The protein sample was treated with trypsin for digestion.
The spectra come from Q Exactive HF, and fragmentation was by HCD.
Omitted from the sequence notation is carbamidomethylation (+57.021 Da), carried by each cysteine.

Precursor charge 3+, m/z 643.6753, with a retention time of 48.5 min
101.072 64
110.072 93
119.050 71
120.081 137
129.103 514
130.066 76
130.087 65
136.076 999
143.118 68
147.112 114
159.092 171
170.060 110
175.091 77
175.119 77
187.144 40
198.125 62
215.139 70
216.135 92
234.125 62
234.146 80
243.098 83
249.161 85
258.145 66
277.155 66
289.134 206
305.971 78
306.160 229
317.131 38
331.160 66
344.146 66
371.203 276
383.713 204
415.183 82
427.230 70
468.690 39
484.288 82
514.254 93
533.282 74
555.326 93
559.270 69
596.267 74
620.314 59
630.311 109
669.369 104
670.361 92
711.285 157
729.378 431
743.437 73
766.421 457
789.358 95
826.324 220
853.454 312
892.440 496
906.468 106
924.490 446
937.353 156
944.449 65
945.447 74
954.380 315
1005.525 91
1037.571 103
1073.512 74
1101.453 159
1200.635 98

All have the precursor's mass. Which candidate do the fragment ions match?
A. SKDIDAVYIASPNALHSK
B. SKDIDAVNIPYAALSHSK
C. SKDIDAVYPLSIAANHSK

Option A, SKDIDAVYIASPNALHSK.

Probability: 0.99
Explained peaks:
mz,ion
110.072,imm H
129.103,y1-18
130.087,y1-17
136.076,imm Y
147.112,y1
198.125,b2-18
216.135,b2
234.146,y2
249.161,internal YI-28
277.155,internal YI
331.160,b3
344.146,internal DID
371.203,y3
383.713,y7^2
415.183,internal DIDA
427.230,y8^2
484.288,y4
533.282,internal PNALH
555.326,y5
559.270,b5
620.314,internal PNALHS
630.311,b6
669.369,y6
729.378,b7
766.421,y7
853.454,y8
892.440,b8
924.490,y9
1005.525,b9
1037.571,y10
1200.635,y11